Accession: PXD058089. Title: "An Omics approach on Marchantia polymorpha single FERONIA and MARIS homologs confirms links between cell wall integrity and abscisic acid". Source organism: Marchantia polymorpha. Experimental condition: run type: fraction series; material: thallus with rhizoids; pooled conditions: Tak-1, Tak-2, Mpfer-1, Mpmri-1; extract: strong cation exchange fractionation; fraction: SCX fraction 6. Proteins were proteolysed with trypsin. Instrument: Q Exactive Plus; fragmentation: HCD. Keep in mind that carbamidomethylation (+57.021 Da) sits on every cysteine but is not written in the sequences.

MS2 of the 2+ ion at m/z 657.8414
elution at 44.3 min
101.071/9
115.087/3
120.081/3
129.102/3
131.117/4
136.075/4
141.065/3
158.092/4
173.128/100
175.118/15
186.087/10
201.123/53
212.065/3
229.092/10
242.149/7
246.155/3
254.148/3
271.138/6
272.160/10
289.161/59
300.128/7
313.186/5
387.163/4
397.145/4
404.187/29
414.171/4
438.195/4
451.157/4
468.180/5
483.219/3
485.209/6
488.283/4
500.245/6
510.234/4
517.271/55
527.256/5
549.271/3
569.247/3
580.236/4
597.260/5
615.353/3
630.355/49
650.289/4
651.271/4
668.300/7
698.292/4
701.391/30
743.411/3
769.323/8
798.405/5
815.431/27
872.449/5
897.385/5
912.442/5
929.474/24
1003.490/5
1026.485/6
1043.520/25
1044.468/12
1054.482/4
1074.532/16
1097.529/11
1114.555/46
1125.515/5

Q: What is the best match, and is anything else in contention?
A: SIANNNAIIDNR (confident)

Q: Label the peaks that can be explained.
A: y1-NH3 158.092 | a2 173.128 | y1 175.118 | AN internal 186.087 | b2 201.123 | NN internal 229.092 | b3-H2O 254.148 | b3 272.160 | y2 289.161 | ANN internal 300.128 | y3-NH3 387.163 | y3 404.187 | ANNN internal 414.171 | b5-NH3 483.219 | b5 500.245 | y4 517.271 | y10-NH3++ 549.271 | b6-NH3 597.260 | y5 630.355 | b7-NH3 668.300 | y6 701.391 | b8 798.405 | y7 815.431 | y8-NH3 912.442 | y8 929.474 | y9-NH3 1026.485 | y9 1043.520 | y10-NH3 1097.529 | y10 1114.555
Probably mixed in: LQAMEQQAQLR (2+), giving b2 242.149 | b3 313.186 | y5 615.353 | y6 743.411 | y7 872.449 | y8 1003.490 | y9 1074.532